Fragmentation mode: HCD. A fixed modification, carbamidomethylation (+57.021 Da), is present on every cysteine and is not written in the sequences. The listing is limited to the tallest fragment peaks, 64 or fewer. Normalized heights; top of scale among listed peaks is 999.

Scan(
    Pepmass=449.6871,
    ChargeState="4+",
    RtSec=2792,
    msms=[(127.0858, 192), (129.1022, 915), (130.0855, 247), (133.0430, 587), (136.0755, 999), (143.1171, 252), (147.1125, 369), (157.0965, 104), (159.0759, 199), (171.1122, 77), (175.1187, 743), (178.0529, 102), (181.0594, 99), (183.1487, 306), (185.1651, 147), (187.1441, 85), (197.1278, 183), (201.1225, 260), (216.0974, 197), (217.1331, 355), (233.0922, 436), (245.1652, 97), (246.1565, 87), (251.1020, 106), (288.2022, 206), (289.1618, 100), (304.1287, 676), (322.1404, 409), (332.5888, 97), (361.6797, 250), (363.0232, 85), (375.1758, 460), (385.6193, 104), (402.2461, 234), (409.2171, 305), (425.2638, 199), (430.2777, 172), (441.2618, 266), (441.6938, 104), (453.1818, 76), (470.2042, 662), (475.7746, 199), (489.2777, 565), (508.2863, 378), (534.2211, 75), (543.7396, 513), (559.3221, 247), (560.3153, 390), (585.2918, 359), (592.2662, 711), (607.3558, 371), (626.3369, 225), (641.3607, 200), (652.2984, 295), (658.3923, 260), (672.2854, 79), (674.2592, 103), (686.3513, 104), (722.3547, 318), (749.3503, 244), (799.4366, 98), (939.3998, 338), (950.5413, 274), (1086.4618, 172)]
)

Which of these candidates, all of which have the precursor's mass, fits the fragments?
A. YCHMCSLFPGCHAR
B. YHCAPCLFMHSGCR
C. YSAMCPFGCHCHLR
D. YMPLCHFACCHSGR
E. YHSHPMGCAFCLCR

Choice C (YSAMCPFGCHCHLR). Count the b and y ions that match: 2 for A, 1 for B, 16 for C, 1 for D and 2 for E.

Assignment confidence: 99%
Marked peaks:
| m/z | ion |
|---|---|
| 136.0755 | immonium Y |
| 175.1187 | y1 |
| 592.2662 | y9++ |
| 304.1287 | b3-H2O |
| 470.2042 | y7++ |
| 133.0430 | immonium C(cam) |
| 543.7396 | y8++ |
| 233.0922 | b2-H2O |
| 322.1404 | b3 |
| 585.2918 | y4 |
| 939.3998 | y7 |
| 722.3547 | y5 |
| 361.6797 | y5++ |
| 288.2022 | y2 |
| 159.0759 | int(SA) |
| 425.2638 | y3 |
| 1086.4618 | y8 |
| 251.1020 | b2 |
| 441.6938 | y6++ |
| 672.2854 | y10++ |
| 453.1818 | b4 |